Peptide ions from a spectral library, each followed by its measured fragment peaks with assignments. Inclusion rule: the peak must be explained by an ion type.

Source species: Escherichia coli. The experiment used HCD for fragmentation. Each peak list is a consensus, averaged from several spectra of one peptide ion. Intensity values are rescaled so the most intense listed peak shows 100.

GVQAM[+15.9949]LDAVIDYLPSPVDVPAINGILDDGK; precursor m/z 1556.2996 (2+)
319.162	6	y(3)
356.192	5	b(4)
434.189	9	y(4)
503.228	6	b(5)
547.270	16	y(5)
552.315	4	b(6)-CH4SO
566.327	4	internal PAINGI
616.314	6	b(6)
660.351	4	y(6)
713.330	4	b(7)-H2O
717.375	14	y(7)
731.338	7	b(7)
738.375	3	b(8)-CH4SO
784.365	5	b(8)-H2O
802.378	14	b(8)
814.397	4	y(8)-NH3
831.421	27	y(8)
837.451	6	b(9)-CH4SO
873.440	4	a(9)
883.430	6	b(9)-H2O
901.445	20	b(9)
926.498	7	y(9)-H2O
944.501	10	y(9)
1014.532	9	b(10)
1094.589	6	y(11)-H2O
1095.574	10	y(11)-NH3
1112.594	84	y(11)
1129.552	4	b(11)
1211.662	28	y(12)
1228.627	3	b(12)-CH4SO
1274.622	5	b(12)-H2O
1292.622	11	b(12)
1326.692	12	y(13)
1341.701	5	b(13)-CH4SO
1387.703	4	b(13)-H2O
1405.707	8	b(13)
1522.815	25	y(15)
1609.844	7	y(16)
1688.884	10	y(17)-H2O
1706.898	100	y(17)
1819.991	16	y(18)
1820.970	13	y(18) 13C
1983.055	9	y(19)
2098.065	11	y(20)
2211.167	10	y(21)
ID confidence: 99%

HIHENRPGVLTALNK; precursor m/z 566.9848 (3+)
129.102	61	y(1)-H2O
130.086	22	y(1)-NH3
147.113	28	y(1)
157.134	6	internal AL-CO
185.128	3	internal AL
197.128	3	internal LT-H2O
215.139	8	internal LT
223.155	100	a(2)
244.129	14	y(2)-NH3
251.150	59	b(2)
261.156	26	y(2)
267.109	5	internal HE
370.198	12	b(3)-H2O
374.240	5	y(3)
483.604	5	y(13)+++
520.773	6	b(9)++
537.253	4	internal HENR
577.315	7	b(10)++
591.851	4	y(11)++
618.834	9	b(11)-H2O++
627.839	14	b(11)++
654.352	8	b(12)-H2O++
656.372	6	y(12)++
663.358	22	b(12)++
716.390	8	y(13)-NH3++
719.899	6	b(13)++
724.902	36	y(13)++
781.444	7	y(14)++
912.551	3	y(9)
ID confidence: 99%